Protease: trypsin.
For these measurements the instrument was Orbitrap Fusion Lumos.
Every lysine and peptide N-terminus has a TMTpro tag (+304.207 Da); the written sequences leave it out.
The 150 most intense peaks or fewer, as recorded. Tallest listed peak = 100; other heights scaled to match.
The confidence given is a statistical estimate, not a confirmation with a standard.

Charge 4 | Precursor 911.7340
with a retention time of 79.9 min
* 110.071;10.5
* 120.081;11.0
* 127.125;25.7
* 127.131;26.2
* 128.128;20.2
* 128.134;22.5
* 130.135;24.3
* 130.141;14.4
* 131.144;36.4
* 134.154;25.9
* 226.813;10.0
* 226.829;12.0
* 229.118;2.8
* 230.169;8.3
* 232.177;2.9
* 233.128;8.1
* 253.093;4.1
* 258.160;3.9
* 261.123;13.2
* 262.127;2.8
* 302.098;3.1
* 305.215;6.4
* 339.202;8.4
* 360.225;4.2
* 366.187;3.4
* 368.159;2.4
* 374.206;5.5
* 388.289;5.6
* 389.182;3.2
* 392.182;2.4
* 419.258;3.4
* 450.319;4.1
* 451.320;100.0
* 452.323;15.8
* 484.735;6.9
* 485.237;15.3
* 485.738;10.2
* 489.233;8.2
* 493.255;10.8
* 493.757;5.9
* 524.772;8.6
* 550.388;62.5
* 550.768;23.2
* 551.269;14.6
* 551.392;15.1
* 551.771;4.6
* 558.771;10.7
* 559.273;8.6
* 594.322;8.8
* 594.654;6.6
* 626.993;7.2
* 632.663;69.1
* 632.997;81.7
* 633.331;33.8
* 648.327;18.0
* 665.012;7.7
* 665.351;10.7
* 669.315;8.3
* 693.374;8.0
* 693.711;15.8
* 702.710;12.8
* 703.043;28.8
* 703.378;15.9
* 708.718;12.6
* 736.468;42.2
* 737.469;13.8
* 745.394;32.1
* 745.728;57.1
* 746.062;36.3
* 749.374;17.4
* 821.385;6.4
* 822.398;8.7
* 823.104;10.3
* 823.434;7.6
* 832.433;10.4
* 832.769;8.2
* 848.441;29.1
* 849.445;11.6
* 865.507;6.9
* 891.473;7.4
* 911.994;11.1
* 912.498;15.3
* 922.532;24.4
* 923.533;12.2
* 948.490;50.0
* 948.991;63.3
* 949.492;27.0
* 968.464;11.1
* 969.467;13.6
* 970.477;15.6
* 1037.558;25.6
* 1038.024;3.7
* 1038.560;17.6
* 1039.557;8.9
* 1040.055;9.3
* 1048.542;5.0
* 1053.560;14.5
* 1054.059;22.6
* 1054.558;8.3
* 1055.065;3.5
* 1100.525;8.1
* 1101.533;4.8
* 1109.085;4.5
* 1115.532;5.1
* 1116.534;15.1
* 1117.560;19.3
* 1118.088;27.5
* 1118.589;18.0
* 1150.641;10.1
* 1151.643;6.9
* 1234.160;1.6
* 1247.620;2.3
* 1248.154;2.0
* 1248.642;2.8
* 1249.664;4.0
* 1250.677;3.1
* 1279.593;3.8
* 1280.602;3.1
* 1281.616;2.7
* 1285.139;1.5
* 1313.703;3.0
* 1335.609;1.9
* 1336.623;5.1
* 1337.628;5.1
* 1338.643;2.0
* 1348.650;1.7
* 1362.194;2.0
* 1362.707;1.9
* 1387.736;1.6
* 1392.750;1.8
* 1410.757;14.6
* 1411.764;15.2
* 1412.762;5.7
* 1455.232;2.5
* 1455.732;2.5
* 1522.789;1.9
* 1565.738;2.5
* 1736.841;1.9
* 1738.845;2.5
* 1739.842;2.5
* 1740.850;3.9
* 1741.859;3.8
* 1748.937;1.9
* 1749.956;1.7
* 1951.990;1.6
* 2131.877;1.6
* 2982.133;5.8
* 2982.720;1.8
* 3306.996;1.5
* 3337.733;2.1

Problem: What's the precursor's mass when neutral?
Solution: Using (m/z − 1.00728) × 4, the mass is 3642.907 Da.

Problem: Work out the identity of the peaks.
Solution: immonium H = 110.071, immonium F = 120.081, reporter ion = 127.125, reporter ion = 127.131, reporter ion = 128.128, reporter ion = 128.134, reporter ion = 130.135, reporter ion = 130.141, reporter ion = 131.144, reporter ion = 134.154, int. ID = 229.118, int. PY-CO = 233.128, int. HD = 253.093, int. PY = 261.123, int. PY 13C = 262.127, int. DGE = 302.098, whole tag = 305.215, int. PIQ = 339.202, y3-NH3++ = 360.225, int. PYI = 374.206, int. QPY = 389.182, int. YID = 392.182, b1 = 419.258, y1 = 451.320, y1 13C = 452.323, int. PYID = 489.233, b6++ = 493.255, b6++ 13C = 493.757, y2 = 550.388, b7++ = 550.768, b7++ 13C = 551.269, y2 13C = 551.392, b7++ 13C2 = 551.771, b10+++ = 594.322, b10+++ 13C = 594.654, b11+++ = 632.663, b11+++ 13C = 632.997, b11+++ 13C2 = 633.331, b3 = 648.327, b12+++ = 665.012, b12+++ 13C = 665.351, b13+++ = 702.710, b13+++ 13C = 703.043, b13+++ 13C2 = 703.378, y3 = 736.468, y3 13C = 737.469, b14+++ = 745.394, b14+++ 13C = 745.728, b14+++ 13C2 = 746.062, b4 = 749.374, b5 = 848.441, b5 13C = 849.445, y4 = 865.507, y5 = 922.532, y5 13C = 923.533, b11++ = 948.490, b11++ 13C = 948.991, b11++ 13C2 = 949.492, y6 = 1037.558, y6 13C = 1038.560, y6 13C2 = 1039.557, b13++ = 1053.560, b13++ 13C = 1054.059, b13++ 13C2 = 1054.558, b13++ 13C3 = 1055.065, b7 = 1100.525, b7 13C = 1101.533, b14-NH3++ = 1109.085, y7 = 1150.641, y7 13C = 1151.643, y8 = 1313.703, b9 = 1348.650, y9-H2O = 1392.750, y9 = 1410.757, y9 13C = 1411.764, y9 13C2 = 1412.762

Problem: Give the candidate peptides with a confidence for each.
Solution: NNDTVHDFTKDPIQPYIDGEWVK (99%)

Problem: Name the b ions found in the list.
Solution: b1, b3, b4, b5, b6, b7, b9, b10, b11, b12, b13 and b14.

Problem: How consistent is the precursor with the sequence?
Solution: Using the theoretical m/z of 911.7358, one obtains an error of -1.9 ppm.

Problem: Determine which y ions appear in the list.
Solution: y1, y2, y3, y4, y5, y6, y7, y8 and y9.